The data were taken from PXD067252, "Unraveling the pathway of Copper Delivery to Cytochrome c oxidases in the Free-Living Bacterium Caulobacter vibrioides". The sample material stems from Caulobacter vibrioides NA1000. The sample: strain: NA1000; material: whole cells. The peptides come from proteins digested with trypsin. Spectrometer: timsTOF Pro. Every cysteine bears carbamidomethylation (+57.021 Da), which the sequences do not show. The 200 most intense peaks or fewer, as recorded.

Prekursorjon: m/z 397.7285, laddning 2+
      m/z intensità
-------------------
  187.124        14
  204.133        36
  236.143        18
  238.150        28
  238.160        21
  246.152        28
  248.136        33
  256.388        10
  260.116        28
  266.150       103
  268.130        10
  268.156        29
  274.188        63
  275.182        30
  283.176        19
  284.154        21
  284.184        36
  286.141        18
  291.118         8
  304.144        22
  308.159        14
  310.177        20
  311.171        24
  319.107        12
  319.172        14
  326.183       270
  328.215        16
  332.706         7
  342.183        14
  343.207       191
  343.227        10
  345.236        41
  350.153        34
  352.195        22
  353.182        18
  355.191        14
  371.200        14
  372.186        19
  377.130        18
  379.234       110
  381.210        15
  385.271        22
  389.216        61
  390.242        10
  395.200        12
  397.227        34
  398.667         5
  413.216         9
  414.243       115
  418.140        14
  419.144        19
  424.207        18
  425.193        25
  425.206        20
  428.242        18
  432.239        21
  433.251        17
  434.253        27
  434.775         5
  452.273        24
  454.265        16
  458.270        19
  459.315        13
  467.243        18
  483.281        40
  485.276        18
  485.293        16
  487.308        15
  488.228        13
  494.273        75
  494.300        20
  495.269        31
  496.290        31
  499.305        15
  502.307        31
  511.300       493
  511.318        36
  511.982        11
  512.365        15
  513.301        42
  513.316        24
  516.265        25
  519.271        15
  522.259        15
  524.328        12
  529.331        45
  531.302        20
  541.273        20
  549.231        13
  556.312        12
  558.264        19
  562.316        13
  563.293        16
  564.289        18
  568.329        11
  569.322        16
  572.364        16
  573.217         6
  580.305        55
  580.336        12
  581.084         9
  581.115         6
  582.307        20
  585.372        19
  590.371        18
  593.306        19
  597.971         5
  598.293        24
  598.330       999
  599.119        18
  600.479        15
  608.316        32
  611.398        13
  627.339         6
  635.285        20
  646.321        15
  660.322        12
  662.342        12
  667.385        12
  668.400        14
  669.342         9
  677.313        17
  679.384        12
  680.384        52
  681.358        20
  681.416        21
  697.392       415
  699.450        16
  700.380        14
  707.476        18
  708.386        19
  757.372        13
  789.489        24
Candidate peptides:
* PVSPAPAR, probability 99%
Mods: none; Formula: C35H59N11O10; Error: -2.8 ppm; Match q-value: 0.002; Taxon: Caulobacter vibrioides; Order not fixed by the main ion series: A7-R8
Explained peaks: 246.152 (y2), 266.150 (b3-H2O), 284.154 (b3), 326.183 (y3-NH3), 343.207 (y3), 353.182 (internal SPAP), 381.210 (b4), 389.216 (prec-NH3 2+), 414.243 (y4), 494.273 (y5-NH3), 511.300 (y5), 598.330 (y6), 679.384 (y7-H2O), 697.392 (y7)